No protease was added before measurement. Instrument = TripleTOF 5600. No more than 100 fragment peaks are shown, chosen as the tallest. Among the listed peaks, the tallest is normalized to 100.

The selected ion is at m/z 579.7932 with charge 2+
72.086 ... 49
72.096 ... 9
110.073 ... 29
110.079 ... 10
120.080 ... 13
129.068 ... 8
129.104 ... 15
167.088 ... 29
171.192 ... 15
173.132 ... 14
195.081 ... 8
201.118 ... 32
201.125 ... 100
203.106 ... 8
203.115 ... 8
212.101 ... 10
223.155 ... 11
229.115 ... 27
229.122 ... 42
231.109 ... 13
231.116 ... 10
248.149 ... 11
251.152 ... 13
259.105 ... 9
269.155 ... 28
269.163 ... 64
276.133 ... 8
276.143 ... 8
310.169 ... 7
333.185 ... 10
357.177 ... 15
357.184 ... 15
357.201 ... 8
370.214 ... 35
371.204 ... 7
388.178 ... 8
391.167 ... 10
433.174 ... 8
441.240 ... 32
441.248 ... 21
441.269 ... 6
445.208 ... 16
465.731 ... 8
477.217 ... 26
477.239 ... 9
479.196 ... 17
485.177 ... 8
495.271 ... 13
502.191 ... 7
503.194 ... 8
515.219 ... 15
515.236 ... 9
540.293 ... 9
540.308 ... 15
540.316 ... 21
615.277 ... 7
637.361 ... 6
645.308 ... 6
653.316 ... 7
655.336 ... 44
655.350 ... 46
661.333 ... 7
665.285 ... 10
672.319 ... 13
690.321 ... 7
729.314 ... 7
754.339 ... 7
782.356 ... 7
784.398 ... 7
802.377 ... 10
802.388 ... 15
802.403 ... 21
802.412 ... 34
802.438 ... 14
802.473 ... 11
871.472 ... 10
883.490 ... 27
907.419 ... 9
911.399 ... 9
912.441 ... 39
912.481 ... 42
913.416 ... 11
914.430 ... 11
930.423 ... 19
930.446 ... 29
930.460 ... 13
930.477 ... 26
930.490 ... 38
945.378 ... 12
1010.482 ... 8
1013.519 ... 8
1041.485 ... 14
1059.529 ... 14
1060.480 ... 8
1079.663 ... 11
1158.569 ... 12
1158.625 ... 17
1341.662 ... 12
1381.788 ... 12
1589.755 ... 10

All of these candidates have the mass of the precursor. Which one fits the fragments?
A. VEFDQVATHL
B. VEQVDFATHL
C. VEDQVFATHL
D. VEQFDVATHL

Choose D, VEQFDVATHL. Matches among the b and y ions: 8 for A, 9 for B, 7 for C and 11 for D.

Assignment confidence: very strong, 99%
Matched peaks: Imm-H at 110.073, Imm-F at 120.080, a2 at 201.125, b2 at 229.115, y2-H2O at 251.152, y2 at 269.163, b3 at 357.177, y3 at 370.214, y4 at 441.248, y8^2 at 465.731, y5 at 540.316, y6 at 655.336, y7-H2O at 784.398, y7 at 802.412, y8-H2O at 912.441, y8 at 930.460, y9-H2O at 1041.485, y9 at 1059.529